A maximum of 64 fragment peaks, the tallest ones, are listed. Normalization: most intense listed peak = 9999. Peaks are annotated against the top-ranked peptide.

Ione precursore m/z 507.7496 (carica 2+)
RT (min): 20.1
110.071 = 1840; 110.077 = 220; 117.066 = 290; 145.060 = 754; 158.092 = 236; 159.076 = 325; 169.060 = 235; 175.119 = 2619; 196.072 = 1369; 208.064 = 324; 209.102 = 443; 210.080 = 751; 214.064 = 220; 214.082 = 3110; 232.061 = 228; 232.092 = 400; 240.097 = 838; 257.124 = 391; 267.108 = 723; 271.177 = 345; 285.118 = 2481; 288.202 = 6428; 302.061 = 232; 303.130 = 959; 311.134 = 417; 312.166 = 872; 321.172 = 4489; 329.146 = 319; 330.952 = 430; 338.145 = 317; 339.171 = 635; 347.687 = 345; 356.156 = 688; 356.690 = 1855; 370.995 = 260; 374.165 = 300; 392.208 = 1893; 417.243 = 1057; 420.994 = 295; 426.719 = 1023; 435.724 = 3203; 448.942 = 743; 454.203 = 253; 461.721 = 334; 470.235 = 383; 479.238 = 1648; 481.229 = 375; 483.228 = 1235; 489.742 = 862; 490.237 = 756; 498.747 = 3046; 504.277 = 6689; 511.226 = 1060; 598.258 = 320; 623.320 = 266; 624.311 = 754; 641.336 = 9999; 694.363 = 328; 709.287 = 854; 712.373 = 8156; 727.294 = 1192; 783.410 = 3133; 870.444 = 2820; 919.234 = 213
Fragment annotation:
mz,ion
110.071,imm(H)
117.066,a2
145.060,b2
158.092,y1-17
159.076,internal SA
175.119,y1
209.102,internal AH
214.082,b3-18
232.092,b3
271.177,y2-17
285.118,b4-18
288.202,y2
303.130,b4
312.166,y5-18(2+)
321.172,y5(2+)
347.687,y6-18(2+)
356.156,b5-18
356.690,y6(2+)
374.165,b5
392.208,y7(2+)
417.243,y3
426.719,y8-18(2+)
435.724,y8(2+)
470.235,y9-18(2+)
479.238,y9(2+)
483.228,a6
498.747,prec-18(2+)
504.277,y4
511.226,b6
598.258,b7
623.320,y5-18
624.311,y5-17
641.336,y5
694.363,y6-18
709.287,b8-18
712.373,y6
727.294,b8
783.410,y7
870.444,y8
Proposed sequence: GSSAAHSEIR
Assignment confidence: 0.99
Calculated monoisotopic mass: 1013.4890 Da | Error: -4.3 ppm | Intensity explained: 87% | Bonds covered: 9 of 9 | Protein: Protein FAM118B (FAM118B, Q9BPY3) | Residues whose order the peaks leave open: none

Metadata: The analysed material came from Homo sapiens. Fragmentation = HCD.